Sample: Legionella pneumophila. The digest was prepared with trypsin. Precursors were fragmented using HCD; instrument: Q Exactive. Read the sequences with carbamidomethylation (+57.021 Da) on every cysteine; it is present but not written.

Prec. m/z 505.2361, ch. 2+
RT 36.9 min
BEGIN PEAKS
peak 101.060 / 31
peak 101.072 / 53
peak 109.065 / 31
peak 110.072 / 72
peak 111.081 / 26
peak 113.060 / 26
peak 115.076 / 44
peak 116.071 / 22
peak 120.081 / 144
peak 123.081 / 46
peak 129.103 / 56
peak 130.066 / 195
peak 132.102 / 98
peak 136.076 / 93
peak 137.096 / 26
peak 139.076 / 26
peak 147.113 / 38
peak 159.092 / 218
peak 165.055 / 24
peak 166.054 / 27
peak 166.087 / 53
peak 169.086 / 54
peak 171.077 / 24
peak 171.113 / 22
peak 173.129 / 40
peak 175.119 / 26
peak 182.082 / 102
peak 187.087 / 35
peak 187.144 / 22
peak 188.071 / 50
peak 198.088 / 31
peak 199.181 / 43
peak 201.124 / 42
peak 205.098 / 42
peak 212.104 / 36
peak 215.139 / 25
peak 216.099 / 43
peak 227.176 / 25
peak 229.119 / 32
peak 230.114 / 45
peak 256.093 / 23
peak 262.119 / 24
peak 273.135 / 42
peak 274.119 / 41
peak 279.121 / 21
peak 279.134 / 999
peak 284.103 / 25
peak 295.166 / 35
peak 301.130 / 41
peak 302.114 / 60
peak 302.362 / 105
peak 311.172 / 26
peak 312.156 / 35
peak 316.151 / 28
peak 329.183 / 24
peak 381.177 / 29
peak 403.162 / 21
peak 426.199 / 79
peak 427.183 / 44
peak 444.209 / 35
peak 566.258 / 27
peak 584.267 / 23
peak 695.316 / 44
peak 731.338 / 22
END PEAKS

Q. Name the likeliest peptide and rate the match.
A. QSLDWTPY
Assignment confidence: 0.95

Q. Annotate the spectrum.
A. a1 at 101.072, Y immonium at 136.076, W immonium at 159.092, SL-CO internal at 173.129, y1 at 182.082, b2-H2O at 198.088, SL internal at 201.124, b2 at 216.099, LD internal at 229.119, DW-CO internal at 274.119, y2 at 279.134, DW internal at 302.114, b3-H2O at 311.172, b3-NH3 at 312.156, SLD internal at 316.151, b3 at 329.183, DWT internal at 403.162, b4-H2O at 426.199, b4-NH3 at 427.183, b4 at 444.209, y4 at 566.258, b6 at 731.338

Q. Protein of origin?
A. 2-oxoglutarate dehydrogenase E1 component (JBK99_07415, A0AAN5Q0B1), residues 538 to 545; it is shared, with other genes numbering 4.